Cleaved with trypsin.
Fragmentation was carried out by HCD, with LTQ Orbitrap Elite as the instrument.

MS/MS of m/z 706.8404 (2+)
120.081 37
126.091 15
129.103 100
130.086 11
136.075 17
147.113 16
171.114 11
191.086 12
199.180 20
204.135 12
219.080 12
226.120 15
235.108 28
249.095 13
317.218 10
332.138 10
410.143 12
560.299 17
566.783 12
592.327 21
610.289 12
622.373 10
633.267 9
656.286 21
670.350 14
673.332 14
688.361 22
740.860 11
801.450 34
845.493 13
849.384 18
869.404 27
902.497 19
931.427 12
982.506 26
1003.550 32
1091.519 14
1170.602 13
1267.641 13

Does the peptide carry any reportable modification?
Yes. Modification list: oxidation on M3.

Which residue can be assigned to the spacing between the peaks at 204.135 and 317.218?
A difference of 113.083 is observed; it matches leucine or isoleucine (L/I), residue mass 113.084.

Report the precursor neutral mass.
Multiplying (m/z − 1.00728) by 2 gives a neutral mass of 1411.666 Da.

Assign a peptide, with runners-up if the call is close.
DFM(+15.99)TTLQAGDLGK - high

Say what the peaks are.
* 129.103 = y1-H2O
* 120.081 = imm. F
* 801.450 = y8
* 1003.550 = y10
* 235.108 = a2
* 688.361 = y7
* 902.497 = y9
* 560.299 = y6
* 147.113 = y1
* 670.350 = y7-H2O
* 566.783 = y11-H2O++
* 204.135 = y2
* 410.143 = b3
* 130.086 = y1-NH3
* 317.218 = y3